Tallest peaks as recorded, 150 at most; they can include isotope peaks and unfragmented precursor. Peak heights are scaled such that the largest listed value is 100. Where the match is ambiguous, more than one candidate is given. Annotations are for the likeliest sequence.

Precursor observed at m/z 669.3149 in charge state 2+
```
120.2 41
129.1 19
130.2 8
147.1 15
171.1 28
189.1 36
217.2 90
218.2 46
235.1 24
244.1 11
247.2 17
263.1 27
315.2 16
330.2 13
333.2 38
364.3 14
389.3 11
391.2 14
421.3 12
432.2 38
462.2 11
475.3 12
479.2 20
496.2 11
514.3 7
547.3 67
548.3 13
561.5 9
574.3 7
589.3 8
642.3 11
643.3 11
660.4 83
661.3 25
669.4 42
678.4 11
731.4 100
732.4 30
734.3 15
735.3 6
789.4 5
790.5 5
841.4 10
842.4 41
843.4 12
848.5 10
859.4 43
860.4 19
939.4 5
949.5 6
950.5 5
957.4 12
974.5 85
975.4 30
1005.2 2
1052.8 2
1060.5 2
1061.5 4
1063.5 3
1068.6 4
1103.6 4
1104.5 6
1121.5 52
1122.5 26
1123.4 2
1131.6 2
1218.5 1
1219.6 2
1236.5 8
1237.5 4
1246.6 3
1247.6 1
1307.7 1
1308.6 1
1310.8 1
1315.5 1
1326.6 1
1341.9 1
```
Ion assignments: 120.2 (imm. F); 129.1 (y1-18); 147.1 (y1); 189.1 (a2); 217.2 (b2); 218.2 (y2); 315.2 (y3-18); 333.2 (y3); 364.3 (b3); 421.3 (y8-18^2+); 432.2 (y4); 462.2 (b4-17); 479.2 (b4); 547.3 (y5); 548.3 (y5 13C); 561.5 (y10^2+); 589.3 (b5-18); 642.3 (y6-18); 643.3 (y6-17); 678.4 (b6); 731.4 (y7); 732.4 (y7 13C); 841.4 (y8-18); 859.4 (y8); 860.4 (y8 13C); 957.4 (y9-17); 974.5 (y9); 975.4 (y9 13C); 1103.6 (y10-18); 1104.5 (y10-17); 1121.5 (y10); 1122.5 (y10 13C); 1236.5 (y11); 1237.5 (y11 13C)
Best candidate: TDFDQAIDVDAK
Est. probability: 0.99
PTMs: none
Elemental formula: C57H88N14O23
Monoisotopic mass: 1336.6147 Da
Protein match: Apolipoprotein Bb, tandem duplicate 1 isoform X1 (apobb.1, A0A8M2B7H0)
Location: 2975-2986
Organism: Danio rerio
Measured neutral mass: 1336.615 Da
Specificity: one end was not made by the enzyme
Residues whose order the peaks leave open: none

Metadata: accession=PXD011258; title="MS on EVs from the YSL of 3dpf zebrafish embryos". The origin of the sample is Danio rerio. The sample: material: extracellular vesicles. Digestion: trypsin. Setup: LTQ Orbitrap, HCD. MS2 resolution: low (0.5 m/z tolerance).